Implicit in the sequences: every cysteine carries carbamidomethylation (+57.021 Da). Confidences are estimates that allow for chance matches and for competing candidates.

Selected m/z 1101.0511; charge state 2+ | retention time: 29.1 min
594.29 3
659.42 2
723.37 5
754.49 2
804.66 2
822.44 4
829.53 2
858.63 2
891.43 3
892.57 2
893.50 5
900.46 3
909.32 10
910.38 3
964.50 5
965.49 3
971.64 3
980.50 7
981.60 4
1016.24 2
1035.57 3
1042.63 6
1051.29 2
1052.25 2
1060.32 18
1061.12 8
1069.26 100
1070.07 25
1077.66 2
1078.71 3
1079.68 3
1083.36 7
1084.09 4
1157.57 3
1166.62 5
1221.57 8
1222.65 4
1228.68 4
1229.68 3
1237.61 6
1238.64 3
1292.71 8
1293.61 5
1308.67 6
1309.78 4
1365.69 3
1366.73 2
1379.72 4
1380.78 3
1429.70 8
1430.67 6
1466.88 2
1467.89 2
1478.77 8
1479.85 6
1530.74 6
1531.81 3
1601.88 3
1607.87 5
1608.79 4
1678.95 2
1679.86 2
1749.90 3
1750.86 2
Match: LGTLTNATHADAAAAVEAAM(ox)SAK
Chance of being right: 99%
Could also be: n/a
Mods: oxidation on M20
Molecular formula: C91H153N27O34S
Theoretical neutral mass: 2200.0794 Da
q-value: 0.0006
From protein: L-glutamate gamma-semialdehyde dehydrogenase (rocA, O50443)
Organism: Mycobacterium tuberculosis
Residues the ladder does not order: L1-N6, D11-A12, M20-K23
Fragment matches: 909.32 = b9 or y19²⁺ | 1292.71 = y14 | 1429.70 = y15 | 1221.57 = y13 | 1478.77 = b16 | 980.50 = b10 | 1237.61 = b13 | 1308.67 = b14 | 1430.67 = y15+i | 1530.74 = y16 | 1479.85 = b16+i | 964.50 = y10 | 1607.87 = b17 | 723.37 = y7 | 1293.61 = y14+i | 1166.62 = b12 | 893.50 = y9 | 1608.79 = b17+i | 1379.72 = b15 | 981.60 = b10+i | 1222.65 = y13+i | 822.44 = y8 | 1309.78 = b14+i | 1531.81 = y16+i | 1749.90 = b19 | 1238.64 = b13+i | 1035.57 = y11 | 1380.78 = b15+i | 1601.88 = y17 | 891.43 = b9-H2O | 594.29 = y6 | 754.49 = b8-H2O | 1679.86 = b18+i | 1678.95 = b18 | 1750.86 = b19+i

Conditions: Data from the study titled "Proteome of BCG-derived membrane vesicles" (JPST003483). The biological source of the sample is Mycobacterium tuberculosis variant bovis BCG. The sample: strain: BCG; material: membrane vesicles; extract: SDS-PAGE in-gel tryptic digest. Proteins were proteolysed with trypsin. Data were collected on LTQ Orbitrap Velos Pro. Fragment masses are of low resolution, good to about 0.5 m/z.